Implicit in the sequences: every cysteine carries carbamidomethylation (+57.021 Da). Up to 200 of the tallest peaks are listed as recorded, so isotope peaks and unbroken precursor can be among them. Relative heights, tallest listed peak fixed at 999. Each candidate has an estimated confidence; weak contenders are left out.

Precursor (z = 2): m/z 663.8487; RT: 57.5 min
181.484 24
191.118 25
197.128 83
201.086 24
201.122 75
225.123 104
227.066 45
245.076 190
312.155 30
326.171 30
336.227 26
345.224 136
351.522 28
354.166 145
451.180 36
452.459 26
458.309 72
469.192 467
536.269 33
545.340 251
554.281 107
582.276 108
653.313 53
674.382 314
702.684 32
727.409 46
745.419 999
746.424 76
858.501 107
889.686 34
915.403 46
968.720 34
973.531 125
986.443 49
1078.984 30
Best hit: [-17.0265]-QLEDIAESLGLR - firm, 99%
Mods: cyclisation to pyroglutamate on the N-terminus
Intensity explained: 90%
Cleavages seen: 8 of 11
Protein's organism: Chaetomium thermophilum
Precursor neutral mass: 1325.683 Da
Stretches of unproven order: Q1-L2, G10-R12
Labelled peaks:
a2 197.128
AE internal 201.086
SL internal 201.122
b2 225.123
ED-H2O internal 227.066
ED internal 245.076
a3 326.171
y3 345.224
b3 354.166
b4-H2O 451.180
y4 458.309
b4 469.192
y5 545.340
a5 554.281
b5 582.276
b6 653.313
y6 674.382
y7-H2O 727.409
y7 745.419
y7 iso1 746.424
y8 858.501
y9 973.531

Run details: The analysed material came from Thermochaetoides thermophila. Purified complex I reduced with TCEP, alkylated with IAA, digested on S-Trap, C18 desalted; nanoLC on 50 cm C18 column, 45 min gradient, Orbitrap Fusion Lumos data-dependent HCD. Sample details: material: purified mitochondrial complex I. Digestion: trypsin. MS instrument: Orbitrap Fusion Lumos | fragmentation: HCD.